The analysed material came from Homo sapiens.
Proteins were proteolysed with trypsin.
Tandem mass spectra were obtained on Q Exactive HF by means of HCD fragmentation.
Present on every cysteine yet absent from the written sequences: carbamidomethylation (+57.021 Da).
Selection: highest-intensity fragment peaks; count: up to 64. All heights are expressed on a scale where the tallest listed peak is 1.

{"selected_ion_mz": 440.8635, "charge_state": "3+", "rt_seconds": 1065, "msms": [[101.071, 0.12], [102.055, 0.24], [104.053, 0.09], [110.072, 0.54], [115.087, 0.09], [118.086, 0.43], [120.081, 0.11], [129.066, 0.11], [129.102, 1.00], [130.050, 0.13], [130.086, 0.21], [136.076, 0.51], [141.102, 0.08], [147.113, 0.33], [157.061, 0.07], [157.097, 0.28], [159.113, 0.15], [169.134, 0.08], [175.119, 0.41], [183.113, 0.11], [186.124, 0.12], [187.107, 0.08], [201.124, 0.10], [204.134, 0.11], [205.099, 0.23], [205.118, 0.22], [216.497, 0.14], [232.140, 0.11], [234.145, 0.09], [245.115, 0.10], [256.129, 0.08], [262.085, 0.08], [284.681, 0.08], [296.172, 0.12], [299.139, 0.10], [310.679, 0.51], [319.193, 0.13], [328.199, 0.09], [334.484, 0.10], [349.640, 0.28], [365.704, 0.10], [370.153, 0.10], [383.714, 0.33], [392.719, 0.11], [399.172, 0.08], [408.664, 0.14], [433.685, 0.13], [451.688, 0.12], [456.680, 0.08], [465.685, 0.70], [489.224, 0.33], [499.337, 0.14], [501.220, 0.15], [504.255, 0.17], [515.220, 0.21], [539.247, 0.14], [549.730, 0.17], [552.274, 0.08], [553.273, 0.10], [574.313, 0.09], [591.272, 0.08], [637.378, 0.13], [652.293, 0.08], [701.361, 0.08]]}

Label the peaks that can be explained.
y_1 +V = 118.086, y_2 +S = 205.118, b_3 +TMH = 370.153, b_7²⁺ = 408.664, b_8²⁺ +N = 465.685, b_9²⁺ +V = 515.220, y_2-H2O = 187.107, b_8-H2O²⁺ = 456.680, b_10-H2O²⁺ = 549.730, a_2 = 205.099, imm(M) = 104.053, imm(H) = 110.072

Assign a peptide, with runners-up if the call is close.
1) TMHGHDHNVSSV - firm, 99%

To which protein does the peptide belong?
Platelet-activating factor acetylhydrolase IB subunit beta (PAFAH1B1, P43034), residues 187 to 198.

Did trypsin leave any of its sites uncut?
Count: 0.

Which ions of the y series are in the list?
y1 and y2.